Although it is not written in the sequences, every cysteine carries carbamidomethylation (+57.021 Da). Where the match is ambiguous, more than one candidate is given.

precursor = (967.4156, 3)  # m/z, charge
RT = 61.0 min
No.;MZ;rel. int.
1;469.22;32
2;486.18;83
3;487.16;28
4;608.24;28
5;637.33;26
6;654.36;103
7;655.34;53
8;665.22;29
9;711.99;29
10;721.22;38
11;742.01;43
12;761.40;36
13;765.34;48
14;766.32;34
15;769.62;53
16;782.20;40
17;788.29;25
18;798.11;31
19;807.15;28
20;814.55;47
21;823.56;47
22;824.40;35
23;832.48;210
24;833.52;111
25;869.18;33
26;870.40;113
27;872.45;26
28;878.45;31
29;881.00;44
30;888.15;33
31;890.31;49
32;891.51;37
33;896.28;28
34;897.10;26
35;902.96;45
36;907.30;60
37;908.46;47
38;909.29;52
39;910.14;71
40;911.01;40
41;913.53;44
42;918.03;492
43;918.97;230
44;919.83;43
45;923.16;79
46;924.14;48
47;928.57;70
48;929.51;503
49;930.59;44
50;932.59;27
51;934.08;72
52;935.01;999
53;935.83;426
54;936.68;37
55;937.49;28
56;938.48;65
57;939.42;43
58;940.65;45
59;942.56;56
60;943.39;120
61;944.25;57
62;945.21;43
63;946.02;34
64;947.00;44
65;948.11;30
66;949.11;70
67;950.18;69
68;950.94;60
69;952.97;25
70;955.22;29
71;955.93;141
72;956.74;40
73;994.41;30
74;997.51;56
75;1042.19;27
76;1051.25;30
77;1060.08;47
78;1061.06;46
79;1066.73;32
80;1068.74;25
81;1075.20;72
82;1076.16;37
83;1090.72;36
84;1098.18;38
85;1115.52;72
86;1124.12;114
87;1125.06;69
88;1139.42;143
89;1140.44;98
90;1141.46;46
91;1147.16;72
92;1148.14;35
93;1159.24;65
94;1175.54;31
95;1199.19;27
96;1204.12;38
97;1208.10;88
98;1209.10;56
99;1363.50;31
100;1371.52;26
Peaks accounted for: 486.18 [y4] | 654.36 [y6] | 1139.42 [y10] | 1363.50 [y12] | 608.24 [b6] | 721.22 [b7] | 907.30 [b9] | 1124.12 [b21(2+)] | 1208.10 [b23(2+)] | 832.48 [b17-H3PO4(2+)] | 929.51 [y26(3+) or b18(2+)] | 935.01 [precursor-H3PO4(3+)] | 487.16 [y4 13C] | 655.34 [y6 13C] | 1140.44 [y10 13C]
Top hit: NGADHLLADAYSGHDGS[Phospho]PEMQPAPQNK [98%]
Modified residues: phosphorylation on S17
Chemical formula: C118H179N36O46PS
Calculated mass: 2899.2233 Da
Precursor mass error: +0.6 ppm
Source protein: NMDA receptor synaptonuclear signaling and neuronal migration factor (Nsmf, Q99NF2)
Residues: 42-68
Protein's organism: Mus musculus
Measured neutral mass: 2899.225 Da
Order not shown by the fragments: N1-L6, A8-D9, A10-D15, G16-S17, P18-Q21, P22-A23, P24-K27

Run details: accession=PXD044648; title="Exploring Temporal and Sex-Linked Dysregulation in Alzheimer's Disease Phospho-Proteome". Species: Mus musculus. Sample conditions: material: hippocampus; time: 9 months of age; extract: TiO2-enriched phosphopeptides. Cleaved with trypsin. Instrument and fragmentation method: LTQ Orbitrap Elite, CID. Expect fragment mass errors of up to 0.5 m/z.